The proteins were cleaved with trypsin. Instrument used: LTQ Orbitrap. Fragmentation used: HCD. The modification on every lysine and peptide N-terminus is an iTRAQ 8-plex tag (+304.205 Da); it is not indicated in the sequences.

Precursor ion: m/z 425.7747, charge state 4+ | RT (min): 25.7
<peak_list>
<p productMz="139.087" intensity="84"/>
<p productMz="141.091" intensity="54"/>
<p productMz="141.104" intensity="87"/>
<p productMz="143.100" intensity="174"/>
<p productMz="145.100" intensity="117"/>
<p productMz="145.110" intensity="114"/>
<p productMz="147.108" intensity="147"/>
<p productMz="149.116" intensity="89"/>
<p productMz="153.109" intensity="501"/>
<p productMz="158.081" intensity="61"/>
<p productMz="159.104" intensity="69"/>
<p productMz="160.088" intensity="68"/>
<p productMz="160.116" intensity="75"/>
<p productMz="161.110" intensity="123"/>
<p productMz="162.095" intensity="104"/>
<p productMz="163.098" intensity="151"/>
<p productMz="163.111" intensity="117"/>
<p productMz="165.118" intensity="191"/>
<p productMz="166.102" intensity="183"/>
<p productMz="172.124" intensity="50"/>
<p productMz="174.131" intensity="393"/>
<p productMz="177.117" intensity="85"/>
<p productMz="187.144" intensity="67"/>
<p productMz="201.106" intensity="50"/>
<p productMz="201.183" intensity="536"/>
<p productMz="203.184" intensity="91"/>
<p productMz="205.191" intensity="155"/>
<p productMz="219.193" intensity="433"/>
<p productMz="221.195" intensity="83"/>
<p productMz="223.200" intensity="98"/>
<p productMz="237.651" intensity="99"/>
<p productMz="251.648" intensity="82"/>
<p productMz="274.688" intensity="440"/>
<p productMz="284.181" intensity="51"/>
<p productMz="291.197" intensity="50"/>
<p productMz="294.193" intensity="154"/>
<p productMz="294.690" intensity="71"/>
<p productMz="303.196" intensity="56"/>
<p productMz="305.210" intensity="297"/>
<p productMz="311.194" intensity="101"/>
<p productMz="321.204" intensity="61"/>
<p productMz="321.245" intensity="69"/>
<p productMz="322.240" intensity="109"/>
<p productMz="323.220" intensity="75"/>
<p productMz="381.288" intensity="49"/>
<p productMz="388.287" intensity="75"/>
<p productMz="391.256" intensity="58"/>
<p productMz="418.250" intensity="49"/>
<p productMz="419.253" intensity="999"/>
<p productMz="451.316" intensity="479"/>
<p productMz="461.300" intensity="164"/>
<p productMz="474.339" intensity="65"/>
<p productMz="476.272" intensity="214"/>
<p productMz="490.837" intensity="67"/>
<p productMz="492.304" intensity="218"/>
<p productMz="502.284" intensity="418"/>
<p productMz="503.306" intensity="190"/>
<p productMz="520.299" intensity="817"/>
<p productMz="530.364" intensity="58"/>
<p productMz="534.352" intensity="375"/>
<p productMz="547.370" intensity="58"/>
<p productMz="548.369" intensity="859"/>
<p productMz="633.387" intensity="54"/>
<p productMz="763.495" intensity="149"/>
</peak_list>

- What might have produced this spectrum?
  TNISKPK
Estimated probability: 95%

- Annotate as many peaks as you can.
  548.369 is y2; 520.299 is b2; 451.316 is y1; 274.688 is y2^2; 534.352 is y4^2; 305.210 is whole tag; 492.304 is a2; 490.837 is y3^2; 633.387 is b3

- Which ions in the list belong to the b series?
  b2 and b3.